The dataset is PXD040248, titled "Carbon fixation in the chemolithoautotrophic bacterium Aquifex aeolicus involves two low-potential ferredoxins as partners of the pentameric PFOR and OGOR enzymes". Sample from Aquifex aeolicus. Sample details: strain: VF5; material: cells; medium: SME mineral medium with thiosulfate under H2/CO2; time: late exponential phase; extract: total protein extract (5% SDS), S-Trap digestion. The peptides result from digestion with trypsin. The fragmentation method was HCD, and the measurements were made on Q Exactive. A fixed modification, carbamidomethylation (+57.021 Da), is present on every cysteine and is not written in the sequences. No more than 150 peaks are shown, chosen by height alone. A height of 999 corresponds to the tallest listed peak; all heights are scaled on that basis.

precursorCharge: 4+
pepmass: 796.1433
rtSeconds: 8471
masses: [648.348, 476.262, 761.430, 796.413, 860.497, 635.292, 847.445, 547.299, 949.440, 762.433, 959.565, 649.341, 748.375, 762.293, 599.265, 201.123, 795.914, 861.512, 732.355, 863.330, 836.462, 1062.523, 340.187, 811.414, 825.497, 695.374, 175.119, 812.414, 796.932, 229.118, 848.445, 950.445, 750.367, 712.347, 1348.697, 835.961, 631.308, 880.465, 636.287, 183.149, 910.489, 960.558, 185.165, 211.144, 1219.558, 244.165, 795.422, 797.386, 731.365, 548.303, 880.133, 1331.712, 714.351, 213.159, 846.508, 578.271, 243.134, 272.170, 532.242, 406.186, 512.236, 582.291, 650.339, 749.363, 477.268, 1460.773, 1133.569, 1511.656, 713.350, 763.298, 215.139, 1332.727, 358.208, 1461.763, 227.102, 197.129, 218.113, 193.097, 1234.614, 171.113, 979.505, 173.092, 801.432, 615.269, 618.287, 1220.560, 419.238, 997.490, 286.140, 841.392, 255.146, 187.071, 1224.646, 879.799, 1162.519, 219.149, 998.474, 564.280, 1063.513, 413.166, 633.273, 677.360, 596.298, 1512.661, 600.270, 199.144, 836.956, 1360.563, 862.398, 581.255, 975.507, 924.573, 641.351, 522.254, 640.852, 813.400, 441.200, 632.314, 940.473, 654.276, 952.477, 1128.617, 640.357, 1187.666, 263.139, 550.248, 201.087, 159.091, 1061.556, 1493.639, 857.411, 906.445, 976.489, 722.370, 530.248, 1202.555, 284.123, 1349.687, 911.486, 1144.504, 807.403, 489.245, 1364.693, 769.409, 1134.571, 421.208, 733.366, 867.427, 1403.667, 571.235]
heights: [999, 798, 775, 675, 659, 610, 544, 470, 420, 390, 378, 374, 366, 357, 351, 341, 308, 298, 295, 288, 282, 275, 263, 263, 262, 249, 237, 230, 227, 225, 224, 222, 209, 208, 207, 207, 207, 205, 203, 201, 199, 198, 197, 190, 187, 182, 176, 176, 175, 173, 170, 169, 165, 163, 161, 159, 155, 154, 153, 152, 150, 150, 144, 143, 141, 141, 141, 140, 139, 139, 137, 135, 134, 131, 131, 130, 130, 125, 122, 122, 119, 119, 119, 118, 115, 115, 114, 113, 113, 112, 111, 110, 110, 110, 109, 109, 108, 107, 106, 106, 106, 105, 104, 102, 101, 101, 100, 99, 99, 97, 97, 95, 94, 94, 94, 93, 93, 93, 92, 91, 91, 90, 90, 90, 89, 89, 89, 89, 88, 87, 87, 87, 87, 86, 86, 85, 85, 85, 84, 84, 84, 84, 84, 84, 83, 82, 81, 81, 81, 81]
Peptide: VEGYTVTPEGEGYEPLEGSDIVVITAGFPR (0.99)
Elemental formula: C143H217N33O49
Calculated mass: 3180.5503 Da
Observed mass: 3180.544 Da
Residues the ladder does not order: V1-E2, Y4-T5, V6-T7, P8-E11, Y13-E14, P15-L16, G18-S19, D20-I21
Annotated peaks: y1 (175.119), y2 (272.170), y3 (419.238), y4 (476.262), y5 (547.299), y6 (648.348), y7 (761.430), y8 (860.497), y9 (959.565), y11 (1187.666), y13 (1331.712), y14 (1460.773), y16^2 (835.961), b2 (229.118), b3 (286.140), b5 (550.248), b7 (750.367), b11 (1162.519), b12 (1219.558), b14 (1511.656), y2-NH3 (255.146), y14-NH3^2 (722.370), b5-H2O (532.242), b6-H2O (631.308), b7-H2O (732.355), b11-H2O (1144.504), b14-H2O (1493.639), a2 (201.123), a5 (522.254), int(PEG) (284.123), int(EPL) (340.187), int(PEGE) (413.166), int(GYTV) (421.208), int(PLEGSD) (599.265), y4 iso1 (477.268), y5 iso1 (548.303), int(PLEGSD) iso1 (600.270), b6-H2O iso1 (632.314), y7 iso1 (762.433), y16^2 iso1 (836.462), y16^2 iso2 (836.956), b12 iso1 (1220.560), y13 iso1 (1332.727), b14 iso1 (1512.661)